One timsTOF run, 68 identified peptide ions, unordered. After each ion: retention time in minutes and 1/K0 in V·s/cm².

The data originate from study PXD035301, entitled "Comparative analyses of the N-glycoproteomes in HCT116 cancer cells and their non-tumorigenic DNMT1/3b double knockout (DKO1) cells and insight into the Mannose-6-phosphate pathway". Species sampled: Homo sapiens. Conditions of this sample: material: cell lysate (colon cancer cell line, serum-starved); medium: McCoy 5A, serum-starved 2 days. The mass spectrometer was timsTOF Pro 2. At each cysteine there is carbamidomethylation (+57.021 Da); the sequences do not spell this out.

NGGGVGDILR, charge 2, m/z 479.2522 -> 1/K0 0.813, RT 27.9 min
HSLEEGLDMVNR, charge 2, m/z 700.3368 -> 1/K0 0.986, RT 23.7 min
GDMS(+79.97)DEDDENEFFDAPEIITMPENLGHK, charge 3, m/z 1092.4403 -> 1/K0 1.044, RT 49.7 min
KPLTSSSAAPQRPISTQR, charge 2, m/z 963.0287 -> 1/K0 1.174, RT 10.4 min
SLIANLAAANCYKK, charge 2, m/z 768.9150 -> 1/K0 1.117, RT 25.5 min
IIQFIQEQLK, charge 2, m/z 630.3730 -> 1/K0 0.933, RT 40.1 min
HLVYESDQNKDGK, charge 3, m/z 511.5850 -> 1/K0 0.848, RT 2.5 min
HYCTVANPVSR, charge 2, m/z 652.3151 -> 1/K0 0.961, RT 12.0 min
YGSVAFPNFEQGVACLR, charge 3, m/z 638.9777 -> 1/K0 0.899, RT 42.2 min
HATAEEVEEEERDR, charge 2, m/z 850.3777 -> 1/K0 1.099, RT 9.2 min
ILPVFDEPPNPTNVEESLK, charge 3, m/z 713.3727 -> 1/K0 0.902, RT 43.7 min
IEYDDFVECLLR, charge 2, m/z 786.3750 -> 1/K0 1.052, RT 48.8 min
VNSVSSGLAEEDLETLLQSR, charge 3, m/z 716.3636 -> 1/K0 0.955, RT 45.6 min
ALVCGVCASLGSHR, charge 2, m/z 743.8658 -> 1/K0 1.061, RT 21.1 min
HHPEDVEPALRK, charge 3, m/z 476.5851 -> 1/K0 0.798, RT 8.4 min
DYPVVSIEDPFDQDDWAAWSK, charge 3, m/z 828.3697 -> 1/K0 0.932, RT 50.5 min
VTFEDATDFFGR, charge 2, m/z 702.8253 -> 1/K0 0.983, RT 40.7 min
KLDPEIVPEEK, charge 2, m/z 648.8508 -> 1/K0 0.986, RT 19.6 min
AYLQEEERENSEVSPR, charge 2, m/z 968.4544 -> 1/K0 1.151, RT 16.1 min
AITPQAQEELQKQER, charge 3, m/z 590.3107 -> 1/K0 0.882, RT 15.7 min
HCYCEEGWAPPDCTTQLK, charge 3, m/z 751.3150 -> 1/K0 0.904, RT 24.8 min
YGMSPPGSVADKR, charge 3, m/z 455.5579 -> 1/K0 0.716, RT 14.5 min
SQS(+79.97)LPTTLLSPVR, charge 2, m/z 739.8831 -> 1/K0 1.017, RT 40.1 min
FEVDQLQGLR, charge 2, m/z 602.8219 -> 1/K0 0.922, RT 31.5 min
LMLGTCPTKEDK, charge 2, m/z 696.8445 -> 1/K0 1.028, RT 15.0 min
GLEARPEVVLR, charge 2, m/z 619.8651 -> 1/K0 0.966, RT 21.7 min
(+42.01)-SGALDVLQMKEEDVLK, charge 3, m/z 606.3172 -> 1/K0 0.884, RT 43.4 min
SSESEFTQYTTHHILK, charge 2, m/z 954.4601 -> 1/K0 1.195, RT 22.9 min
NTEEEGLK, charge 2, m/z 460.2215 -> 1/K0 0.812, RT 3.1 min
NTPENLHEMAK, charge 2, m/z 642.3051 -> 1/K0 0.957, RT 10.3 min
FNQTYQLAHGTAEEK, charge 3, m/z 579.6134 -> 1/K0 0.909, RT 15.4 min
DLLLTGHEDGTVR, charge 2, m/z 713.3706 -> 1/K0 1.017, RT 23.4 min
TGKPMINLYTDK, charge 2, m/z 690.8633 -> 1/K0 0.993, RT 20.3 min
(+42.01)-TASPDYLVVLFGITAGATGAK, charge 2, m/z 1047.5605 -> 1/K0 1.336, RT 53.4 min
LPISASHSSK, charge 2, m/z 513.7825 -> 1/K0 0.904, RT 6.9 min
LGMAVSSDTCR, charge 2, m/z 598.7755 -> 1/K0 0.943, RT 16.2 min
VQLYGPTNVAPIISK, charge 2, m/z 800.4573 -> 1/K0 1.100, RT 35.4 min
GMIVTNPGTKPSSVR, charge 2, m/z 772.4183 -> 1/K0 1.086, RT 15.9 min
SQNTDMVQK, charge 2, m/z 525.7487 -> 1/K0 0.847, RT 5.8 min
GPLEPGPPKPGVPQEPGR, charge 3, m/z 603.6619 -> 1/K0 0.881, RT 21.2 min
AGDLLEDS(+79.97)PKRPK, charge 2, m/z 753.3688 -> 1/K0 1.048, RT 13.2 min
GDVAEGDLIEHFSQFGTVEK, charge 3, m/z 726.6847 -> 1/K0 0.972, RT 39.7 min
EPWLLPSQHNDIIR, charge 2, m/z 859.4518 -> 1/K0 1.122, RT 34.1 min
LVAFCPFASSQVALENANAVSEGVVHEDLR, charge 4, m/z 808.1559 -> 1/K0 1.071, RT 49.5 min
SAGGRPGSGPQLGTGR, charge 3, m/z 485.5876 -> 1/K0 0.776, RT 8.6 min
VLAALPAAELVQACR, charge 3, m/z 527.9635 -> 1/K0 0.875, RT 38.3 min
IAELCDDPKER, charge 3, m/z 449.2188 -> 1/K0 0.774, RT 12.4 min
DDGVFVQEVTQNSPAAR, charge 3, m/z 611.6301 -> 1/K0 0.871, RT 32.0 min
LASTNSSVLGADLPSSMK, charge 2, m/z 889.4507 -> 1/K0 1.096, RT 31.7 min
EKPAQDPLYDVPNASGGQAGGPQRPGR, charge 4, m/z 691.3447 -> 1/K0 0.957, RT 21.0 min
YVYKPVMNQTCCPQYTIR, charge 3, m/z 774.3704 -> 1/K0 0.935, RT 25.6 min
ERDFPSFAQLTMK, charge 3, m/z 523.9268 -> 1/K0 0.779, RT 34.1 min
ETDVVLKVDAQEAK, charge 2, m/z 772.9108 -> 1/K0 1.097, RT 20.6 min
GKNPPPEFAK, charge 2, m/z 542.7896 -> 1/K0 0.870, RT 6.7 min
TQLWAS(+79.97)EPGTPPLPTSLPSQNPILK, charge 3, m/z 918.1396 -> 1/K0 1.090, RT 48.8 min
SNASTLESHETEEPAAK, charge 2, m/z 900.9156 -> 1/K0 1.125, RT 11.1 min
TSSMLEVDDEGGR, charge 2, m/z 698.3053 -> 1/K0 0.944, RT 20.2 min
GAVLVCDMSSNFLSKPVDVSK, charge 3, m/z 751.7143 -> 1/K0 0.969, RT 37.4 min
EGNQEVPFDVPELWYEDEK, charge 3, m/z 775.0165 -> 1/K0 0.951, RT 47.4 min
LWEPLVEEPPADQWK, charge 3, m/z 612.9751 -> 1/K0 0.820, RT 41.8 min
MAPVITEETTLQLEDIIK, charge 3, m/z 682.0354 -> 1/K0 0.933, RT 49.4 min
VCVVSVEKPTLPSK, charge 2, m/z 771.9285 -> 1/K0 1.042, RT 23.4 min
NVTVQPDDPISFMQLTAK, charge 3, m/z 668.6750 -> 1/K0 0.940, RT 44.3 min
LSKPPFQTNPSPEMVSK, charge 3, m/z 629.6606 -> 1/K0 0.858, RT 23.4 min
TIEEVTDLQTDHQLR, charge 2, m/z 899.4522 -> 1/K0 1.147, RT 24.5 min
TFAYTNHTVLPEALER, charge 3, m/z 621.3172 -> 1/K0 0.862, RT 30.8 min
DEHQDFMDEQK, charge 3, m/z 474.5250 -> 1/K0 0.747, RT 13.3 min
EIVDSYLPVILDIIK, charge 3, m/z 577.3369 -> 1/K0 0.881, RT 52.7 min